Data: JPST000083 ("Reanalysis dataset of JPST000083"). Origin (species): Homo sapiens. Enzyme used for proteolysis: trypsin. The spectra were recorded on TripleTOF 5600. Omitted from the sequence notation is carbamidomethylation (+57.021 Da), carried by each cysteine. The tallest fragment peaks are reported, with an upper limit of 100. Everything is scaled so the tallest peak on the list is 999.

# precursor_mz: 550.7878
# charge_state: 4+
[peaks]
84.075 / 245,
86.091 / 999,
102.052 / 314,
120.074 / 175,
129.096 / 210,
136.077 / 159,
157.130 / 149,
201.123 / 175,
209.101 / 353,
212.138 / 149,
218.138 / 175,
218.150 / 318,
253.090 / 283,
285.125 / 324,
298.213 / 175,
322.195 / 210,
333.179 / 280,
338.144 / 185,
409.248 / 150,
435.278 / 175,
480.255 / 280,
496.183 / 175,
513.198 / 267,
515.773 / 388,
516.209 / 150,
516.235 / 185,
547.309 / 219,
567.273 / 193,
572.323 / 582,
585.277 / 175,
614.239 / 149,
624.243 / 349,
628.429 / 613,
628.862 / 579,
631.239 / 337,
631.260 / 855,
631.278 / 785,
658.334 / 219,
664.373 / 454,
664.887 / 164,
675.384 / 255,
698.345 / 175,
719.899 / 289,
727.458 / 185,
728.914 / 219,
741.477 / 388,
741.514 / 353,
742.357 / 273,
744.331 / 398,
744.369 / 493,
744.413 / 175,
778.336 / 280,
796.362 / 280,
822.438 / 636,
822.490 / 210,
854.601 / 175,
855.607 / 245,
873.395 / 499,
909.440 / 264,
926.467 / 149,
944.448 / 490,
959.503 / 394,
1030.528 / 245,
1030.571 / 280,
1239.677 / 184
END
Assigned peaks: y2 = 218.150, y3 = 333.179, y5 = 547.309, y6 = 675.384, y7 = 822.438, y8 = 959.503, y8^2 = 480.255, y9 = 1030.528, y9^2 = 515.773, y10^2 = 572.323, y11^2 = 628.862, y12^2 = 664.373, b4 = 516.235, b5 = 631.260, b6 = 744.331, b7 = 873.395, y2-NH3 = 201.123, y6-NH3 = 658.334, y11-NH3 = 1239.677, y13-H2O^2 = 719.899, b5-NH3 = 614.239, int ALI = 298.213
Sequence: KEEEDLEALIAHFQTLDAK (0.99)
PTMs: none | Elemental formula: C97H154N24O34 | Monoisotopic mass: 2199.1059 Da | Precursor error: +7.3 ppm | Intensity explained: 39% | Backbone bonds with an ion: 13 of 18 | Protein: Kelch domain-containing protein 4 (KLHDC4, Q8TBB5) | Location: 31-49 | Order not shown by the fragments: K1-E4, T15-L16, A18-K19